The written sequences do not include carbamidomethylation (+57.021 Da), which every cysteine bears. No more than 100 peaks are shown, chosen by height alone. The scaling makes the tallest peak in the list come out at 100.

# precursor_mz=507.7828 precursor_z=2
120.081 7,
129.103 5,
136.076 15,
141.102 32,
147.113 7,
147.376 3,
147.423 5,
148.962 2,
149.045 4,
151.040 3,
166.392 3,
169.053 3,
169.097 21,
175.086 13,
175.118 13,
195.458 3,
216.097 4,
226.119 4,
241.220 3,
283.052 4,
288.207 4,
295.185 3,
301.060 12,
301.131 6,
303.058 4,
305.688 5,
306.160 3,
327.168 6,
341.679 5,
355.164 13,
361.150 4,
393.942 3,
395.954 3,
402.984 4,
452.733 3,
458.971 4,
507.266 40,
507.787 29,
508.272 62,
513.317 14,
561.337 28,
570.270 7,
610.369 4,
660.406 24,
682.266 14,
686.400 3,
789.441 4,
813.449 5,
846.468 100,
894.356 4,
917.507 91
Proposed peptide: PAGEVTTAIR
Match probability: 99%
Other candidates: none
Modified residues: none
Bonds covered: 7 of 9
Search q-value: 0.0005
Species: Trichoplusia ni
Order taken from the database: T6-A8
Peak assignments: 175.118 -> y1 +R, 288.207 -> y2 +I, 561.337 -> y5 +TTA, 660.406 -> y6 +V, 789.441 -> y7 +E, 846.468 -> y8 +G, 917.507 -> y9 +A, 169.097 -> b2 +PA, 226.119 -> b3 +G, 355.164 -> b4 +E, 141.102 -> a2, 327.168 -> a4, 507.787 -> precursor 2+

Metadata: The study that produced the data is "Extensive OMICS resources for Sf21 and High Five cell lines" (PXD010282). The study's record names Spodoptera frugiperda and Trichoplusia ni. Experimental condition: strain: High Five; material: cells; extract: tryptic peptides, high pH reversed-phase prefractionated; method: MaxQuant Andromeda peak list, HCD FTMS. The protease used was trypsin. Fragment m/z values are singly charged equivalents where a charge could be assigned, and as recorded otherwise.